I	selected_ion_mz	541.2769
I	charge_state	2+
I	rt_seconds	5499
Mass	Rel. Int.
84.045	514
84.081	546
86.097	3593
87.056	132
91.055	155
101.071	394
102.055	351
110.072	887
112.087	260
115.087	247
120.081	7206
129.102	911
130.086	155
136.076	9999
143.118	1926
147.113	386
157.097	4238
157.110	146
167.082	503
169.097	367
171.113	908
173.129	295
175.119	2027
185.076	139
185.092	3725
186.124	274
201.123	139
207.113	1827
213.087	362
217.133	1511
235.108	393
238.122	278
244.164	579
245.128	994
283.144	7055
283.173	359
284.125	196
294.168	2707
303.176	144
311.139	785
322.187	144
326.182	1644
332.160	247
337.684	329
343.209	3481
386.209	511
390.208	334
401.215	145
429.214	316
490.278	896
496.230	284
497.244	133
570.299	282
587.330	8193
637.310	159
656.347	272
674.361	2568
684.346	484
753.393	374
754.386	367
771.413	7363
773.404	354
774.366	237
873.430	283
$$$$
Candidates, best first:
1. YFPSPFPAR (99%)
Theoretical neutral mass: 1080.5393 Da
Precursor error: -0.0 ppm
Share of listed intensity explained: 78%
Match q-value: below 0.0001
Observed mass: 1080.539 Da
Order not shown by the fragments: Y1-F2, P7-A8
Assignments:
136.076 → immonium Y
587.330 → y5
771.413 → y7
120.081 → immonium F
283.144 → a2
157.097 → int. PS-CO
185.092 → int. PS
343.209 → y3
294.168 → y5++
674.361 → y6
175.119 → y1
326.182 → y3-NH3
217.133 → int. FP-CO
245.128 → int. FP
490.278 → y4
311.139 → b2
386.209 → y7++
167.082 → int. PS-H2O
754.386 → y7-NH3
169.097 → int. PA
337.684 → y6++
429.214 → int. FPSP
570.299 → y5-NH3
656.347 → y6-H2O
112.087 → immonium R-NH3
332.160 → int. FPS
157.110 → y1-H2O

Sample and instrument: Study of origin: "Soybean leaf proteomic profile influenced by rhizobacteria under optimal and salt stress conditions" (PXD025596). The sample comes from Glycine max. Sample conditions: material: leaf; setting: growth chamber, vermiculite; time: 28 days after planting. Protein cleavage by trypsin. Note that the instrument was Q Exactive HF.